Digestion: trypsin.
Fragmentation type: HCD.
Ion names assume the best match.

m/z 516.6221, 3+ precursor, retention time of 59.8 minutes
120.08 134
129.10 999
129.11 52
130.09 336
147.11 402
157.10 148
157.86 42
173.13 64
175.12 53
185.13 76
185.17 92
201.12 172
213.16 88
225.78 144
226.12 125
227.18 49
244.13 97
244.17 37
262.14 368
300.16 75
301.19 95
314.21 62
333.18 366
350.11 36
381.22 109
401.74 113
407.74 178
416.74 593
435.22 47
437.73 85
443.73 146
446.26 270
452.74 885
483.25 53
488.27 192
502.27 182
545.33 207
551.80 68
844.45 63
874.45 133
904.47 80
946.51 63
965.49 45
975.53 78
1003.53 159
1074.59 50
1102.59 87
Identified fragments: 147.11 (y1 +K); 262.14 (y2 +D); 333.18 (y3 +A); 446.26 (y4 +I); 545.33 (y5 +V); 157.10 (b2 +GV); 244.13 (b3 +S); 1003.53 (b10); 1102.59 (b11 +V); 130.09 (y1-NH3); 226.12 (b3-H2O); 129.10 (a2); 975.53 (a10); 173.13 (SL-CO internal); 185.13 (IA internal); 185.17 (VI-CO internal); 201.12 (SL internal); 213.16 (VI internal); 227.18 (LL internal); 300.16 (IAD internal); 314.21 (SLL internal)
Top candidate: GVSLLLPADVVIADK, carrying a potassium ion in place of a proton (+37.956 Da) at an undetermined site (confidence 0.90)